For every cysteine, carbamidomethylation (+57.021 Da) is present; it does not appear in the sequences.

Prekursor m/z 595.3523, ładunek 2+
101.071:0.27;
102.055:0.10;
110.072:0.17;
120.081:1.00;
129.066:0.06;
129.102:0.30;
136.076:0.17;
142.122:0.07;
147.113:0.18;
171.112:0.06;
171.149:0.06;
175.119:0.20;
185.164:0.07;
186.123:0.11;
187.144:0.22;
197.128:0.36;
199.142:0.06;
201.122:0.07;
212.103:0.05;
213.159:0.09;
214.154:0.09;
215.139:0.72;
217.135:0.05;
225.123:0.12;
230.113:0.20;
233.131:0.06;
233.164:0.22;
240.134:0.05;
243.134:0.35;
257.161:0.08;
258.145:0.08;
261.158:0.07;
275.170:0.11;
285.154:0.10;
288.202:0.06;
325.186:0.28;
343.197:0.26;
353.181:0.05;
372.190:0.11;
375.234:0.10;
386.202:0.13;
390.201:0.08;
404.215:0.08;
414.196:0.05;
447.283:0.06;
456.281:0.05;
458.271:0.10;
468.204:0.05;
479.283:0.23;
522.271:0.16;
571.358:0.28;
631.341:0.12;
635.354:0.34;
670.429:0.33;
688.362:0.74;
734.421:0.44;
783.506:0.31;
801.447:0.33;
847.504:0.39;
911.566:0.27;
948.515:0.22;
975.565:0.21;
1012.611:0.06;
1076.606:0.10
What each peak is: {"175.119": "y1", "288.202": "y2", "375.234": "y3", "522.271": "y4", "635.354": "y5", "734.421": "y6", "847.504": "y7", "975.565": "y8", "1076.606": "y9", "215.139": "b2", "343.197": "b3", "456.281": "b4", "458.271": "y4-CH4SO", "571.358": "y5-CH4SO", "783.506": "y7-CH4SO", "911.566": "y8-CH4SO", "479.283": "y8-H2O++", "1012.611": "y9-CH4SO", "197.128": "b2-H2O", "325.186": "b3-H2O", "187.144": "a2", "101.071": "imm(Q)"}
Peptide: ITQLVLM[Oxidation]SLR
Estimated confidence: 99%
Formula: C52H96N14O15S | Calculated monoisotopic mass: 1188.6900 Da | Share of listed intensity explained: 45% | Bond coverage: 9 of 9 | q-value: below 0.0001
Apparently also in the isolation window: ELFLGNIEQK (2+, m/z 595.82): y1 147.113, b2 243.134, y2 275.170, b3 390.201, y3 404.215, y5 631.341, y6 688.362, y7 801.447, y8 948.515

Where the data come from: The sample is from Mus musculus. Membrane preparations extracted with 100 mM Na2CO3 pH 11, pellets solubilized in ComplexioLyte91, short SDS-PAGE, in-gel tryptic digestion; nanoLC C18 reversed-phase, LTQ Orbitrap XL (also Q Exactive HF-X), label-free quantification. Experimental condition: genotype: wild type; material: kidney; extract: integral membrane fraction (carbonate-extracted); time: adult. Proteolysis: trypsin.